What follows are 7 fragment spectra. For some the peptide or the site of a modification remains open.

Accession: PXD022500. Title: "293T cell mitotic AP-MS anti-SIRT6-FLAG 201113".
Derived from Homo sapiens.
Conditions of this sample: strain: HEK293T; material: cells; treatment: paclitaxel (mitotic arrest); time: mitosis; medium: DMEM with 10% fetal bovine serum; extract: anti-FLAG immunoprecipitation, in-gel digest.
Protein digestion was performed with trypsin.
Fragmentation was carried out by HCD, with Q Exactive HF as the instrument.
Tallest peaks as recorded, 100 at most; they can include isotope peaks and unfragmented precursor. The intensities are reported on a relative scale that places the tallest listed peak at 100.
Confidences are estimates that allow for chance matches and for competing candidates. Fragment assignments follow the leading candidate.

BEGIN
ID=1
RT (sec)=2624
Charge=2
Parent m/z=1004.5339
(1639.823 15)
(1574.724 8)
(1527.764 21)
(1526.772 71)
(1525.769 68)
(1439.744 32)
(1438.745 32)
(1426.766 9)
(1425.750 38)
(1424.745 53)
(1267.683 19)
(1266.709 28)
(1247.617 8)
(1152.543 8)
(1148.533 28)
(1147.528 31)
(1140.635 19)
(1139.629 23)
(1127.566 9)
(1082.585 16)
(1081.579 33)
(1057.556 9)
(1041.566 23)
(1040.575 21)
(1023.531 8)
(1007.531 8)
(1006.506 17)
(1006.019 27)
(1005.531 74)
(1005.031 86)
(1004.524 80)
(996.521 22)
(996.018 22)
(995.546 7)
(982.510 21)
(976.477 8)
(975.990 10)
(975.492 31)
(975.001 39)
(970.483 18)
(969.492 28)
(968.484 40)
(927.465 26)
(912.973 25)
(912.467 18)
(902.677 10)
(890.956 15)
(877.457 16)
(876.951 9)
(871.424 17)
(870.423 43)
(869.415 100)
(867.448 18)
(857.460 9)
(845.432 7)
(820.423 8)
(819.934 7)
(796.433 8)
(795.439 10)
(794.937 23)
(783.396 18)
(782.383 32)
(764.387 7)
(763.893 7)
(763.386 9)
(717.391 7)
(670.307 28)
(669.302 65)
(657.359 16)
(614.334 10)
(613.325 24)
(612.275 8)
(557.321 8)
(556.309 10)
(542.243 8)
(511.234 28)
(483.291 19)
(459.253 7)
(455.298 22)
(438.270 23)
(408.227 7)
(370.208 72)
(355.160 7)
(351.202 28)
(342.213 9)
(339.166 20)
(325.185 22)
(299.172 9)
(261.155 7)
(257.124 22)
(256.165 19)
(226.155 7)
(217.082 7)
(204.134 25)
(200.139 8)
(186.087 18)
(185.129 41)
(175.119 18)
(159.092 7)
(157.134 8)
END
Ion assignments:
| m/z | ion |
|---|---|
| 204.134 | y2 +GK |
| 351.202 | y3 +F |
| 511.234 | y4 +C(cam) |
| 612.275 | y5 +T |
| 669.302 | y6 +G |
| 782.383 | y7 +L |
| 869.415 | y8 +S |
| 968.484 | y9 +V |
| 1081.579 | y10 +L |
| 1438.745 | y13 +GDK(cam) |
| 1525.769 | y14 +S |
| 763.386 | y14 2+ |
| 819.934 | y15 2+ +I |
| 876.951 | y16 2+ +N |
| 912.467 | y17 2+ +A |
| 185.129 | b2 +LA |
| 256.165 | b3 +A |
| 370.208 | b4 +N |
| 483.291 | b5 +I |
| 1040.575 | b10 |
| 1139.629 | b11 +V |
| 1023.531 | b10-NH3 |
| 1639.823 | b16-H2O |
| 820.423 | b16-H2O 2+ |
| 157.134 | a2 |
| 342.213 | a4 |
| 455.298 | a5 |
| 996.018 | prec-NH3 2+ |
| 1004.524 | prec 2+ |
| 186.087 | int. AN |
| 257.124 | int. AAN |
| 299.172 | int. ANI |
| 670.307 | y6 isotope |
| 763.893 | y14 2+ isotope |
| 764.387 | y14 2+ 2nd isotope |
| 870.423 | y8 isotope |
| 871.424 | y8 2nd isotope |
| 877.457 | y16 2+ isotope |
| 912.973 | y17 2+ isotope |
| 969.492 | y9 isotope |
| 996.521 | prec-NH3 2+ isotope |
| 1005.031 | prec 2+ isotope |
| 1005.531 | prec 2+ 2nd isotope |
| 1082.585 | y10 isotope |
| 1140.635 | b11 isotope |
| 1439.744 | y13 isotope |
| 1526.772 | y14 isotope |
| 1527.764 | y14 2nd isotope |
Rank 1: LAANISGDK(cam)LVSLGTC(cam)FGK (tentative, 50%); or LAANISGD(cam)KLVSLGTC(cam)FGK (speculative, 20%)
Observed mass: 2007.053 Da

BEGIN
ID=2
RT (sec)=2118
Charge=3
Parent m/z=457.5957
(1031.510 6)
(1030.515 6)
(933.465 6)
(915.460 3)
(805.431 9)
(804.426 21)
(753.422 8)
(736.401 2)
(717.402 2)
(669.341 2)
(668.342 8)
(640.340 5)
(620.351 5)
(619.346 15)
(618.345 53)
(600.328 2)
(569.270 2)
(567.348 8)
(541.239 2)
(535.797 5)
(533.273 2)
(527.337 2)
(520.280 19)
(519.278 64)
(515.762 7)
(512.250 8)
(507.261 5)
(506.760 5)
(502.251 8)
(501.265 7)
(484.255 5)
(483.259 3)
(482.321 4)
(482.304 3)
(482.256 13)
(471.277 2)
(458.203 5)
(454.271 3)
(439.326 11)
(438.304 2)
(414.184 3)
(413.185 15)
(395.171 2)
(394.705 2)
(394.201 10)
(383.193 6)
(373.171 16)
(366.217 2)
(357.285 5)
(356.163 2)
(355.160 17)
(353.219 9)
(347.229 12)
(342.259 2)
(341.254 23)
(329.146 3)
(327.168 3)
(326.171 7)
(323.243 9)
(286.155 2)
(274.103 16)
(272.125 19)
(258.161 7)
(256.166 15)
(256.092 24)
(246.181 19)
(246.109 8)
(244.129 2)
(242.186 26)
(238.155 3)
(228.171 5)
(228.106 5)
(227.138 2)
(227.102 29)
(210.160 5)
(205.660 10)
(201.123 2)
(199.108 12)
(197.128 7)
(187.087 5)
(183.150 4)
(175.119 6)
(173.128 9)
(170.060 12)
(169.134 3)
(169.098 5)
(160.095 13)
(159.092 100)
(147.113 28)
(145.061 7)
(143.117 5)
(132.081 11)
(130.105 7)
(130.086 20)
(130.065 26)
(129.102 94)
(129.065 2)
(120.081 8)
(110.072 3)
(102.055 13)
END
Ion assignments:
| m/z | ion |
|---|---|
| 147.113 | y1 +K |
| 246.181 | y2 +V |
| 347.229 | y3 +T |
| 519.278 | y4 +D(cam) |
| 618.345 | y5 +V |
| 804.426 | y6 +W |
| 933.465 | y7 +E |
| 1030.515 | y8 +P |
| 515.762 | y8 2+ |
| 242.186 | b2 +LK |
| 341.254 | b3 +V |
| 438.304 | b4 +P |
| 567.348 | b5 +E |
| 753.422 | b6 +W |
| 129.102 | y1-H2O |
| 130.086 | y1-NH3 |
| 228.171 | y2-H2O |
| 501.265 | y4-H2O |
| 502.251 | y4-NH3 |
| 600.328 | y5-H2O |
| 394.201 | y6-NH3 2+ |
| 915.460 | y7-H2O |
| 506.760 | y8-H2O 2+ |
| 323.243 | b3-H2O |
| 736.401 | b6-NH3 |
| 169.134 | int. VP-CO |
| 173.128 | int. TV-CO |
| 197.128 | int. VP |
| 199.108 | int. PE-CO |
| 201.123 | int. TV |
| 227.102 | int. PE |
| 244.129 | int. VD(cam)-CO |
| 246.109 | int. D(cam)T-CO |
| 256.092 | int. D(cam)T-H2O |
| 258.161 | int. WV-CO |
| 272.125 | int. VD(cam) |
| 274.103 | int. D(cam)T |
| 286.155 | int. WV |
| 326.171 | int. VPE |
| 355.160 | int. VD(cam)T-H2O |
| 373.171 | int. VD(cam)T |
| 395.171 | int. PEW-H2O |
| 413.185 | int. PEW |
| 458.203 | int. WVD(cam) |
| 512.250 | int. VPEW |
| 102.055 | imm(E) |
| 159.092 | imm(W) |
| 130.105 | y1-H2O isotope |
| 160.095 | imm(W) isotope |
| 228.106 | int. PE isotope |
| 342.259 | b3 isotope |
| 356.163 | int. VD(cam)T-H2O isotope |
| 394.705 | y6-NH3 2+ isotope |
| 414.184 | int. PEW isotope |
| 507.261 | y8-H2O 2+ isotope |
| 520.280 | y4 isotope |
| 619.346 | y5 isotope |
| 620.351 | y5 2nd isotope |
| 805.431 | y6 isotope |
| 1031.510 | y8 isotope |
Rank 1: LKVPEWVD(cam)TVK (good, 90%)
Modifications: carbamidomethylation on D8
Error: +3.4 ppm
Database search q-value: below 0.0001
Protein: Small ribosomal subunit protein eS19 (RPS19, P39019)
Observed mass: 1369.765 Da

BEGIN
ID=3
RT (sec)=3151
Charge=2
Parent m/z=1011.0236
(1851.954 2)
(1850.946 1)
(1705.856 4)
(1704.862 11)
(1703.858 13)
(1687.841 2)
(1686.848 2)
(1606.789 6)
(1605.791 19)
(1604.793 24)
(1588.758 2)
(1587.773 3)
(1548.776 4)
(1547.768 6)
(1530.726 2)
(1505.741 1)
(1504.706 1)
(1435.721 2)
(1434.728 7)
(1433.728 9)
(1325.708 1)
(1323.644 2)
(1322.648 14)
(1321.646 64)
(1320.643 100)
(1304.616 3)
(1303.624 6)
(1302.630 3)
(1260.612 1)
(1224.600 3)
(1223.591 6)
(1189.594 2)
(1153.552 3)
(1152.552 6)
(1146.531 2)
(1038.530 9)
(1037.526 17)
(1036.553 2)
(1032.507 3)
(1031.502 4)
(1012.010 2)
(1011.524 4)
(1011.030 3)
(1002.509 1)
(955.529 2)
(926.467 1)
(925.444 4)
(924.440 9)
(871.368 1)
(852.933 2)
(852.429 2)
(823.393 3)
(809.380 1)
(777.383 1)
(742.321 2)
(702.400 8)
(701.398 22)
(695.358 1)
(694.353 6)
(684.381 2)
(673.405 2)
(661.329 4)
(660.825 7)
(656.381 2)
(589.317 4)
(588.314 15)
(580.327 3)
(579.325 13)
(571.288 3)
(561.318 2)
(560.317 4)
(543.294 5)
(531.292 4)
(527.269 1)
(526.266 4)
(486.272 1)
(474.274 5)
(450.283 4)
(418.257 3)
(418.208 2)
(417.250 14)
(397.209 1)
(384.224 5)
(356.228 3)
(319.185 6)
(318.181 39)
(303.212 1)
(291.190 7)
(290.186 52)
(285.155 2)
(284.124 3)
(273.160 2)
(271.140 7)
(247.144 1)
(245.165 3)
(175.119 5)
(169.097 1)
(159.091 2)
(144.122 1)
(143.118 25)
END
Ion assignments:
| m/z | ion |
|---|---|
| 175.119 | y1 +R |
| 303.212 | y2 +K |
| 450.283 | y3 +F |
| 579.325 | y4 +E |
| 694.353 | y5 +D |
| 823.393 | y6 +E |
| 924.440 | y7 +T |
| 1037.526 | y8 +I |
| 1152.552 | y9 +D |
| 1223.591 | y10 +A |
| 1320.643 | y11 +P |
| 660.825 | y11 2+ |
| 1433.728 | y12 +L |
| 1547.768 | y13 +N |
| 1604.793 | y14 +G |
| 1703.858 | y15 +V |
| 852.429 | y15 2+ |
| 318.181 | b2 +(cam)-LF |
| 417.250 | b3 +V |
| 474.274 | b4 +G |
| 588.314 | b5 +N |
| 701.398 | b6 +L |
| 561.318 | y4-H2O |
| 1302.630 | y11-H2O |
| 1303.624 | y11-NH3 |
| 1587.773 | y14-NH3 |
| 1686.848 | y15-NH3 |
| 571.288 | b5-NH3 |
| 143.118 | a1 |
| 290.186 | a2 |
| 560.317 | a5 |
| 673.405 | a6 |
| 1002.509 | prec-NH3 2+ |
| 169.097 | int. PA |
| 247.144 | int. FV |
| 271.140 | int. VGN |
| 284.124 | int. PAD |
| 285.155 | int. GNL |
| 384.224 | int. VGNL |
| 397.209 | int. LPAD |
| 418.208 | int. FVGN |
| 144.122 | a1 isotope |
| 291.190 | a2 isotope |
| 319.185 | b2 isotope |
| 418.257 | b3 isotope |
| 580.327 | y4 isotope |
| 589.317 | b5 isotope |
| 661.329 | y11 2+ isotope |
| 695.358 | y5 isotope |
| 702.400 | b6 isotope |
| 852.933 | y15 2+ isotope |
| 925.444 | y7 isotope |
| 1038.530 | y8 isotope |
| 1153.552 | y9 isotope |
| 1224.600 | y10 isotope |
| 1321.646 | y11 isotope |
| 1322.648 | y11 2nd isotope |
| 1323.644 | y11 3rd isotope |
| 1434.728 | y12 isotope |
| 1435.721 | y12 2nd isotope |
| 1548.776 | y13 isotope |
| 1605.791 | y14 isotope |
| 1606.789 | y14 2nd isotope |
| 1687.841 | y15-NH3 isotope |
| 1704.862 | y15 isotope |
| 1705.856 | y15 2nd isotope |
Rank 1: (cam)-LFVGNLPADITEDEFKR (fair, 70%)
Observed mass: 2020.033 Da

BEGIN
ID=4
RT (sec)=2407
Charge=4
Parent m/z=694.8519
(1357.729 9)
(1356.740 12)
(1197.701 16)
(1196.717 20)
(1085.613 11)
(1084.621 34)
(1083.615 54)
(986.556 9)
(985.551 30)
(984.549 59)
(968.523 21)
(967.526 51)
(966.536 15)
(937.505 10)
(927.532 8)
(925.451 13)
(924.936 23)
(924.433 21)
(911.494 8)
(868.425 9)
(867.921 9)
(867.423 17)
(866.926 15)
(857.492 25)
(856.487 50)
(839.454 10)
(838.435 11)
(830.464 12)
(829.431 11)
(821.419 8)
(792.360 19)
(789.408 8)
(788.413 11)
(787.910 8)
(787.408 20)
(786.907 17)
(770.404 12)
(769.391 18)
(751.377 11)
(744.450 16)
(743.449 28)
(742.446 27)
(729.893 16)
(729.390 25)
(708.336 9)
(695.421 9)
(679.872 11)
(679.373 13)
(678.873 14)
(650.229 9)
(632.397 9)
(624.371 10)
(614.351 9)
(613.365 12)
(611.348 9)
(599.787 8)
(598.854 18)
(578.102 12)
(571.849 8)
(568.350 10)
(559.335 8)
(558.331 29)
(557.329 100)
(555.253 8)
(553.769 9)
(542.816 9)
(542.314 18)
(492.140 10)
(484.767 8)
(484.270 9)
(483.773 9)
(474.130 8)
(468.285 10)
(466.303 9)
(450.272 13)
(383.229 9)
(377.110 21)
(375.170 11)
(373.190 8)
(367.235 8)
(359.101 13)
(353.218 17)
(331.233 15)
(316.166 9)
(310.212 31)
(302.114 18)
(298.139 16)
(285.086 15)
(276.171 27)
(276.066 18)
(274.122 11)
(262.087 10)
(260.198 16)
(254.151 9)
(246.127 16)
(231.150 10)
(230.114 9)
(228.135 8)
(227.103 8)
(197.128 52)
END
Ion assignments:
| m/z | ion |
|---|---|
| 260.198 | y2 +IK |
| 331.233 | y3 +A |
| 557.329 | y5 +PE |
| 742.446 | y6 +K(cam) |
| 856.487 | y7 +N |
| 984.549 | y8 +Q |
| 1083.615 | y9 +V |
| 542.314 | y9 2+ |
| 1196.717 | y10 +L |
| 598.854 | y10 2+ |
| 1356.740 | y11 +C(cam) |
| 678.873 | y11 2+ |
| 729.390 | y12 2+ +T |
| 786.907 | y13 2+ +D |
| 866.926 | y14 2+ +C(cam) |
| 924.433 | y15 2+ +D |
| 276.171 | b2 +FK |
| 743.449 | b7 |
| 839.454 | y7-NH3 |
| 966.536 | y8-H2O |
| 967.526 | y8-NH3 |
| 483.773 | y8-H2O 2+ |
| 484.270 | y8-NH3 2+ |
| 228.135 | b4-NH3 2+ |
| 568.350 | b5-NH3 |
| 197.128 | int. PV |
| 227.103 | int. PE |
| 246.127 | int. C(cam)L-CO |
| 262.087 | int. TC(cam) |
| 274.122 | int. C(cam)L |
| 276.066 | int. DC(cam) |
| 298.139 | int. PEA |
| 302.114 | int. WD |
| 310.212 | int. PVI |
| 359.101 | int. C(cam)DT-H2O |
| 367.235 | int. PVIG |
| 373.190 | int. C(cam)LV |
| 375.170 | int. TC(cam)L |
| 377.110 | int. C(cam)DT |
| 468.285 | int. PVIGT |
| 492.140 | int. DC(cam)DT |
| 484.767 | y8-NH3 2+ isotope |
| 542.816 | y9 2+ isotope |
| 558.331 | y5 isotope |
| 559.335 | y5 2nd isotope |
| 679.373 | y11 2+ isotope |
| 679.872 | y11 2+ 2nd isotope |
| 729.893 | y12 2+ isotope |
| 744.450 | b7 isotope |
| 787.408 | y13 2+ isotope |
| 787.910 | y13 2+ 2nd isotope |
| 788.413 | y13 2+ 3rd isotope |
| 857.492 | y7 isotope |
| 867.423 | y14 2+ isotope |
| 867.921 | y14 2+ 2nd isotope |
| 868.425 | y14 2+ 3rd isotope |
| 924.936 | y15 2+ isotope |
| 968.523 | y8-NH3 isotope |
| 985.551 | y8 isotope |
| 986.556 | y8 2nd isotope |
| 1084.621 | y9 isotope |
Rank 1: FKPVIGTWDC(cam)DTC(cam)LVQNK(cam)PEAIK (fair, 70%)
Observed mass: 2775.378 Da

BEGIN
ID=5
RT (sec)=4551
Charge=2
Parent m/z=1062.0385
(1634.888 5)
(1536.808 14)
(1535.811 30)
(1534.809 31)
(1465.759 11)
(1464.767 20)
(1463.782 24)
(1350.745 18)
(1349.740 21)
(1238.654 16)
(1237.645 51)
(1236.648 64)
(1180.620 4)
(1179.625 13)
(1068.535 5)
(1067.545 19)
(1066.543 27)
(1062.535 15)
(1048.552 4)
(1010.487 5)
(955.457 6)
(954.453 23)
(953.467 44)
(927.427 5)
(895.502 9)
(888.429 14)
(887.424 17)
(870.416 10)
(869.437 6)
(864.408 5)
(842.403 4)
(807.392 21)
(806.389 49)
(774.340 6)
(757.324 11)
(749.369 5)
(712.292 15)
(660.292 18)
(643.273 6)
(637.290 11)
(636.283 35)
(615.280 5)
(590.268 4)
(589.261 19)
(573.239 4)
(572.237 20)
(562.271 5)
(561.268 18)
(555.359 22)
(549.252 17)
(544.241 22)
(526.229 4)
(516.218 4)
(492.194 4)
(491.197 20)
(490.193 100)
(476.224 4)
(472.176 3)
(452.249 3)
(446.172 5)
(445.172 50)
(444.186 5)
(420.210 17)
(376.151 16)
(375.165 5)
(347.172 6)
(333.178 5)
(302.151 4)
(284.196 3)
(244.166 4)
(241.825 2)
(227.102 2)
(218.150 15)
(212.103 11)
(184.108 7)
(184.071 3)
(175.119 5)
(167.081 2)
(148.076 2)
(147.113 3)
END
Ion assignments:
| m/z | ion |
|---|---|
| 147.113 | y1 +K |
| 218.150 | y2 +A |
| 333.178 | y3 +D |
| 420.210 | y4 +S |
| 549.252 | y5 +E |
| 636.283 | y6 +S |
| 749.369 | y7 +L |
| 806.389 | y8 +G |
| 953.467 | y9 +F |
| 1066.543 | y10 +L |
| 1179.625 | y11 +L |
| 1236.648 | y12 +G |
| 1349.740 | y13 +L |
| 1463.782 | y14 +N |
| 1534.809 | y15 +A |
| 212.103 | b2 +(cam)-GP |
| 375.165 | b3 +Y |
| 490.193 | b4 +D |
| 589.261 | b5 +V |
| 660.292 | b6 +A |
| 774.340 | b7 +N |
| 887.424 | b8 +L |
| 927.427 | b9-NH3 |
| 184.108 | a2 |
| 347.172 | a3 |
| 561.268 | a5 |
| 284.196 | int. LGL |
| 376.151 | int. PYD |
| 491.197 | b4 isotope |
| 562.271 | a5 isotope |
| 590.268 | b5 isotope |
| 637.290 | y6 isotope |
| 807.392 | y8 isotope |
| 888.429 | b8 isotope |
| 1067.545 | y10 isotope |
| 1180.620 | y11 isotope |
| 1237.645 | y12 isotope |
| 1238.654 | y12 2nd isotope |
| 1350.745 | y13 isotope |
| 1535.811 | y15 isotope |
| 1536.808 | y15 2nd isotope |
Rank 1: (cam)-GPYDVANLGLLFGLSESDAK (tentative, 40%)
Observed mass: 2122.062 Da

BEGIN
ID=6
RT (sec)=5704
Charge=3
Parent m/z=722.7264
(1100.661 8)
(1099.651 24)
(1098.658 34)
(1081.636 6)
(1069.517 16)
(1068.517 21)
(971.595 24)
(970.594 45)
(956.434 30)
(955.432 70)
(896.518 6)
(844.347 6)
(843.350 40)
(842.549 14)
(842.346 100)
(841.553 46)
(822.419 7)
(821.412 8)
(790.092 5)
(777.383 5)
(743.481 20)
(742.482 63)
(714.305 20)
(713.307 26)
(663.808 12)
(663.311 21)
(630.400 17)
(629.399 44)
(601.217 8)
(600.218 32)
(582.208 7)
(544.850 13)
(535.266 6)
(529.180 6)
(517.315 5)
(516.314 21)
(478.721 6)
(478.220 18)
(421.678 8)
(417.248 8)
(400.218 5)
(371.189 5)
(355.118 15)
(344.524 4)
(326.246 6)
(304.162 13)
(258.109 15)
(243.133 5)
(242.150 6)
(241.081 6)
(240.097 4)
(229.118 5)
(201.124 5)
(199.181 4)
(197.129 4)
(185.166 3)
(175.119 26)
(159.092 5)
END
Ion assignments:
| m/z | ion |
|---|---|
| 175.119 | y1 +R |
| 304.162 | y2 +E |
| 417.248 | y3 +L |
| 516.314 | y4 +V |
| 629.399 | y5 +I |
| 742.482 | y6 +I |
| 841.553 | y7 +V |
| 970.594 | y8 +E |
| 1098.658 | y9 +Q |
| 355.118 | b2 +C(cam)H(cam) |
| 529.180 | b4 +SS |
| 600.218 | b5 +A |
| 713.307 | b6 +L |
| 842.346 | b7 +E |
| 421.678 | b7 2+ |
| 955.432 | b8 +L |
| 478.220 | b8 2+ |
| 1068.517 | b9 +L |
| 663.311 | b11 2+ +QE |
| 400.218 | y3-NH3 |
| 1081.636 | y9-NH3 |
| 582.208 | b5-H2O |
| 201.124 | int. EV-CO |
| 229.118 | int. EV |
| 240.097 | int. QE-H2O |
| 242.150 | int. LQ |
| 243.133 | int. LE |
| 258.109 | int. QE |
| 326.246 | int. VII |
| 478.721 | b8 2+ isotope |
| 517.315 | y4 isotope |
| 601.217 | b5 isotope |
| 630.400 | y5 isotope |
| 663.808 | b11 2+ isotope |
| 714.305 | b6 isotope |
| 743.481 | y6 isotope |
| 842.549 | y7 isotope |
| 843.350 | b7 isotope |
| 844.347 | b7 2nd isotope |
| 956.434 | b8 isotope |
| 971.595 | y8 isotope |
| 1069.517 | b9 isotope |
| 1099.651 | y9 isotope |
| 1100.661 | y9 2nd isotope |
Rank 1: C(cam)H(cam)SSALELLQEVIIVLER (tentative, 40%); or (cam)-C(cam)HSSALELLQEVIIVLER (speculative, 35%)
Observed mass: 2165.157 Da

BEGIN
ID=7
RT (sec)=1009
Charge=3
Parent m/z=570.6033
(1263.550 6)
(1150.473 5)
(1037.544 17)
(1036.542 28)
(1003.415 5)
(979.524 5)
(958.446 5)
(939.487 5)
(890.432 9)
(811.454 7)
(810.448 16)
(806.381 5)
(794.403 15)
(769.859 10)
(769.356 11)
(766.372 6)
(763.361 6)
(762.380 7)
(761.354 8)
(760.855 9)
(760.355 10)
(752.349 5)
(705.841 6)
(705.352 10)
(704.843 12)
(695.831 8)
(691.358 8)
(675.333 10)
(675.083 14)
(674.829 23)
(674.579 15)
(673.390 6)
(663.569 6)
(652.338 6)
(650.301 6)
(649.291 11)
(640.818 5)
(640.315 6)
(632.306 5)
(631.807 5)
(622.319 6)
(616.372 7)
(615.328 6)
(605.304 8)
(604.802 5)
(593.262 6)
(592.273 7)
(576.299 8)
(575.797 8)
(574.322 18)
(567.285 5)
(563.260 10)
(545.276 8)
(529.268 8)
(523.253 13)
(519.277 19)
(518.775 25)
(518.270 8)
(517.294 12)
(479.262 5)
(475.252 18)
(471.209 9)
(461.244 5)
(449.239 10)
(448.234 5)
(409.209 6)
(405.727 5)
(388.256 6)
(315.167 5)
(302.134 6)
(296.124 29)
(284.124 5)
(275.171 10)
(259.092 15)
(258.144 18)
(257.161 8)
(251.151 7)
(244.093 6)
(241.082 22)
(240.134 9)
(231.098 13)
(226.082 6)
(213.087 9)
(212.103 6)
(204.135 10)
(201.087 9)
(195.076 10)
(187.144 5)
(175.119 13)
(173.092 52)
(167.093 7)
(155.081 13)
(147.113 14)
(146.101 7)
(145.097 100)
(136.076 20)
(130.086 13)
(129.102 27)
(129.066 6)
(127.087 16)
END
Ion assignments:
| m/z | ion |
|---|---|
| 147.113 | y1 +K |
| 275.171 | y2 +Q |
| 388.256 | y3 +I |
| 574.322 | y4 +E(cam) |
| 673.390 | y5 +V |
| 810.448 | y6 +H |
| 405.727 | y6 2+ |
| 939.487 | y7 +E |
| 1036.542 | y8 +P |
| 518.775 | y8 2+ |
| 575.797 | y9 2+ +N |
| 640.315 | y10 2+ +E |
| 704.843 | y11 2+ +E |
| 769.356 | y12 2+ +E |
| 173.092 | b2 +TA |
| 302.134 | b3 +E |
| 129.102 | y1-H2O |
| 130.086 | y1-NH3 |
| 257.161 | y2-H2O |
| 258.144 | y2-NH3 |
| 461.244 | y7-H2O 2+ |
| 567.285 | y9-NH3 2+ |
| 631.807 | y10-NH3 2+ |
| 695.831 | y11-H2O 2+ |
| 760.355 | y12-H2O 2+ |
| 155.081 | b2-H2O |
| 284.124 | b3-H2O |
| 145.097 | a2 |
| 649.291 | int. PEHVE(cam) |
| 762.380 | int. PEHVE(cam)I |
| 146.101 | a2 isotope |
| 519.277 | y8 2+ isotope |
| 576.299 | y9 2+ isotope |
| 632.306 | y10-NH3 2+ isotope |
| 640.818 | y10 2+ isotope |
| 760.855 | y12-H2O 2+ isotope |
| 761.354 | y12-H2O 2+ 2nd isotope |
| 769.859 | y12 2+ isotope |
| 811.454 | y6 isotope |
| 1037.544 | y8 isotope |
Rank 1: TAEEENPEHVE(cam)IQK (tentative, 45%); or TAEEENPEH(cam)VEIQK (speculative, 25%)
Observed mass: 1708.788 Da